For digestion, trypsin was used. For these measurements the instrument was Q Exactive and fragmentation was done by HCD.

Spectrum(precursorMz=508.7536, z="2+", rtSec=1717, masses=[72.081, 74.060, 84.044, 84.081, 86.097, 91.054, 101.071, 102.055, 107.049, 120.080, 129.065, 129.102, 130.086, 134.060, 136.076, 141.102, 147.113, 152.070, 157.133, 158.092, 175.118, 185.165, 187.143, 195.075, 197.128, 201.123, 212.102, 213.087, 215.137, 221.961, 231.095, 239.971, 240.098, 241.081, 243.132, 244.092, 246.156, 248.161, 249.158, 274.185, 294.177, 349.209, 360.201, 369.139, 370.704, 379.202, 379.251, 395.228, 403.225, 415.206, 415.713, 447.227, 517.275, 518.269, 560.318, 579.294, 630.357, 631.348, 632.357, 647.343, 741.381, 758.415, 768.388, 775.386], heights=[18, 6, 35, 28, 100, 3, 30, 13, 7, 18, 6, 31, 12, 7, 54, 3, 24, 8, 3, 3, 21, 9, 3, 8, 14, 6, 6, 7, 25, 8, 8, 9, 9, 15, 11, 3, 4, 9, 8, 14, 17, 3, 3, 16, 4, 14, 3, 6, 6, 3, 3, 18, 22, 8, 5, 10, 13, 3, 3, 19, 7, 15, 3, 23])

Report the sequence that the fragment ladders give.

Precursor neutral mass is 1015.493 Da (m/z 508.7536, charge state 2+).

We read the y series from the C-terminus, starting from water plus a proton (19.018):
y1 175.118: +156.100 = R
y2 274.185: +99.067 = V
y3 403.225: +129.040 = E
y4 517.275: +114.050 = N
y5 630.357: +113.082 = L/I
y6 758.415: +128.058 = Q
Difference between MH+ and the last y ion: 258.08 = possibly E + E

Partial sequence: {258.08}QLNEVR. Each L may be isoleucine.

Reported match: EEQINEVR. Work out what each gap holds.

258.08: EE, 258.085 by calculation
The peptide's calculated mass is 1015.493 Da.

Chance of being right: 0.99
Peak assignments: imm L/I = 86.097, imm E-H2O = 84.044, imm Q = 101.071, y_4 = 517.275, y_1 = 175.118, imm V = 72.081, b_3-H2O = 369.139, b_2-H2O = 241.081, y_6 = 758.415, y_2 = 274.185, a_1 = 102.055, y_5 = 630.357, a_2 = 231.095, y_6-NH3 = 741.381, y_3 = 403.225, y_6-H2O^2+ = 370.704, y_1-NH3 = 158.092